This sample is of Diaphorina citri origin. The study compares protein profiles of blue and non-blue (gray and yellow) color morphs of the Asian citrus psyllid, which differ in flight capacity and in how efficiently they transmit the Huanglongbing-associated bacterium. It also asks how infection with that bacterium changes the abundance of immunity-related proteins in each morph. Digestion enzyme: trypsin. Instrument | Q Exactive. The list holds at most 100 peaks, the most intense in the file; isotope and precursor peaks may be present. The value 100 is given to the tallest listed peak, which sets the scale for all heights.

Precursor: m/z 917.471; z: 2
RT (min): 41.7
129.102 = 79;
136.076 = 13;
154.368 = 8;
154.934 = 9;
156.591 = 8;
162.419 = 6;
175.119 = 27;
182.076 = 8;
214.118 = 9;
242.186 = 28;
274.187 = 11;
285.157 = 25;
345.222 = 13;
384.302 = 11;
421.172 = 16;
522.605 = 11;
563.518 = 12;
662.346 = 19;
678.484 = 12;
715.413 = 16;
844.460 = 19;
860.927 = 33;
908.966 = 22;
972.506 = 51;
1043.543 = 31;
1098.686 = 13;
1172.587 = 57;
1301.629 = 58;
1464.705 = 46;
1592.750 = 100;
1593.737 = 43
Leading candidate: LKGAYEEAQEQLEAVR
Assignment confidence: high
Monoisotopic mass: 1832.9268 Da | Neutral mass: 1832.927 Da | Order not shown by the fragments: G3-A4, Q11-E13
Fragment matches: 136.076 -> immonium Y, 175.119 -> y1, 242.186 -> b2, 274.187 -> y2, 345.222 -> y3, 421.172 -> internal-GAYE, 662.346 -> b6, 715.413 -> y6, 844.460 -> y7, 860.927 -> y15(2+), 908.966 -> precursor-NH3(2+), 972.506 -> y8, 1043.543 -> y9, 1172.587 -> y10, 1301.629 -> y11, 1464.705 -> y12, 1592.750 -> y14